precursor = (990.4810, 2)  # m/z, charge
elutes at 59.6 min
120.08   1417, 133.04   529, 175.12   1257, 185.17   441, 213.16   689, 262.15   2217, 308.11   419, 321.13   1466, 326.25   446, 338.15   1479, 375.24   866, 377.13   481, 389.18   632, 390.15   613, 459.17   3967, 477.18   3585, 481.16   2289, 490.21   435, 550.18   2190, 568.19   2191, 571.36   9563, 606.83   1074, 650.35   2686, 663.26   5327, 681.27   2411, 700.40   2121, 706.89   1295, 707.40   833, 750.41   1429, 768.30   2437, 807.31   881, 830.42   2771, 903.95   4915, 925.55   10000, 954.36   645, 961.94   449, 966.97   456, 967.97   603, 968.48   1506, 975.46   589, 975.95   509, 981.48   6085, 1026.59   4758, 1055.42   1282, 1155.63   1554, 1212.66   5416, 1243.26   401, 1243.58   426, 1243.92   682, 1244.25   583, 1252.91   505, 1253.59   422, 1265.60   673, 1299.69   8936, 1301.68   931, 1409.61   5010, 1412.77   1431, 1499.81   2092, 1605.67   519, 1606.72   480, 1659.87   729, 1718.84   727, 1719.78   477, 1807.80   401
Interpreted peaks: 120.08 [F immonium]; 133.04 [C(cam) immonium]; 175.12 [y1]; 185.17 [VI-CO internal]; 213.16 [VI internal]; 262.15 [y2]; 308.11 [FC[Carbamidomethyl] internal]; 321.13 [b2]; 375.24 [y3]; 481.16 [b3]; 550.18 [b4-H2O]; 568.19 [b4]; 571.36 [y5]; 606.83 [y11^2]; 650.35 [y12^2]; 663.26 [b5-H2O]; 681.27 [b5]; 700.40 [y6]; 706.89 [y13^2]; 750.41 [y14^2]; 768.30 [b6]; 807.31 [b7-H2O]; 830.42 [y15^2]; 903.95 [y16^2]; 925.55 [y8]; 981.48 [prec-H2O^2]; 1026.59 [y9]; 1055.42 [b9]; 1155.63 [y10]; 1212.66 [y11]; 1299.69 [y12]; 1409.61 [b12]; 1412.77 [y13]; 1499.81 [y14]
Possible peptides:
1) [Acetyl]-MFC[Carbamidomethyl]SISGETPKEPVISR (firm)
Elemental formula: C85H138N22O28S2
Precursor error: -0.9 ppm
Explained intensity: 80%
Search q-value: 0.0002
Protein: Pre-mRNA-processing factor 19 (prp19, O14011)

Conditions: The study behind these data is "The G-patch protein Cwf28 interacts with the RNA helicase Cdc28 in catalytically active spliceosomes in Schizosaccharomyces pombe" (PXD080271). Taxon: Schizosaccharomyces pombe. Sample details: strain: h- cwf28-TAP::KanMX4; genotype: Cwf28 C-terminally TAP-tagged; material: tandem affinity purification eluate from cells; treatment: bait: Cwf28-TAP; medium: YE + 5S, 32 °C; extract: tandem affinity purification, tryptic digest. Protein cleavage by trypsin. Data were collected with HCD fragmentation on LTQ Orbitrap Elite.